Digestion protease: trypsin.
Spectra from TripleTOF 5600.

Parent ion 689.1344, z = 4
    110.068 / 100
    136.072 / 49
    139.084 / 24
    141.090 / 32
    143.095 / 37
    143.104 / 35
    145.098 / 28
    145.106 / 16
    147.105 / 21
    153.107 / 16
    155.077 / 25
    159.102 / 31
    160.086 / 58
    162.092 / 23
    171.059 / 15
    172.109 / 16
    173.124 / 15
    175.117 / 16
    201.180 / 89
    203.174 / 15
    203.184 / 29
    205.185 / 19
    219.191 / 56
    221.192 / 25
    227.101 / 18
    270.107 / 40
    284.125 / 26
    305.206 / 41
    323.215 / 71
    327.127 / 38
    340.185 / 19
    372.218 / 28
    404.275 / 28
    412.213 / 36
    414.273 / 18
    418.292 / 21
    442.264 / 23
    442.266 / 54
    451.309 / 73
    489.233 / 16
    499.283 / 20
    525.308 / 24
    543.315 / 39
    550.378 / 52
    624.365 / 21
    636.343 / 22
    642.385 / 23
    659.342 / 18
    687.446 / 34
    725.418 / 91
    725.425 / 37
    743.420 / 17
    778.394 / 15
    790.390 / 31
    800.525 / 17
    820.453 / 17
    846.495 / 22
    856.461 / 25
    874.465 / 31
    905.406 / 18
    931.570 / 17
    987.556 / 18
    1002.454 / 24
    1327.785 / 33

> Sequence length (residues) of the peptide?
Residues: 20.

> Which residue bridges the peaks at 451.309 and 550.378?
The residue mass of valine (V) is 99.068, which matches the gap of 99.069.

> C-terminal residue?
Lysine, K.

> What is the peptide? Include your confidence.
[iTRAQ8plex]-HTVTMIPGDGIGPELMLHVK[iTRAQ8plex] (0.99)

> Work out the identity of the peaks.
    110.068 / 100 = imm H
    136.072 / 49 = unknown
    139.084 / 24 = unknown
    141.090 / 32 = unknown
    143.095 / 37 = unknown
    143.104 / 35 = unknown
    145.098 / 28 = unknown
    145.106 / 16 = unknown
    147.105 / 21 = unknown
    153.107 / 16 = unknown
    155.077 / 25 = unknown
    159.102 / 31 = unknown
    160.086 / 58 = unknown
    162.092 / 23 = unknown
    171.059 / 15 = unknown
    172.109 / 16 = unknown
    173.124 / 15 = unknown
    175.117 / 16 = unknown
    201.180 / 89 = unknown
    203.174 / 15 = unknown
    203.184 / 29 = unknown
    205.185 / 19 = unknown
    219.191 / 56 = unknown
    221.192 / 25 = unknown
    227.101 / 18 = unknown
    270.107 / 40 = int. PGD
    284.125 / 26 = int. GPE
    305.206 / 41 = unknown
    323.215 / 71 = unknown
    327.127 / 38 = int. PGDG
    340.185 / 19 = int. PEL
    372.218 / 28 = b4²⁺
    404.275 / 28 = unknown
    412.213 / 36 = unknown
    414.273 / 18 = a1
    418.292 / 21 = unknown
    442.264 / 23 = unknown
    442.266 / 54 = b1
    451.309 / 73 = y1
    489.233 / 16 = unknown
    499.283 / 20 = unknown
    525.308 / 24 = b2-H2O
    543.315 / 39 = b2
    550.378 / 52 = y2
    624.365 / 21 = b3-H2O
    636.343 / 22 = unknown
    642.385 / 23 = b3
    659.342 / 18 = unknown
    687.446 / 34 = y3
    725.418 / 91 = unknown
    725.425 / 37 = b4-H2O
    743.420 / 17 = b4
    778.394 / 15 = unknown
    790.390 / 31 = unknown
    800.525 / 17 = y4
    820.453 / 17 = unknown
    846.495 / 22 = unknown
    856.461 / 25 = b5-H2O
    874.465 / 31 = b5
    905.406 / 18 = unknown
    931.570 / 17 = y5
    987.556 / 18 = b6
    1002.454 / 24 = unknown
    1327.785 / 33 = y9

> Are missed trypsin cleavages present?
It has none.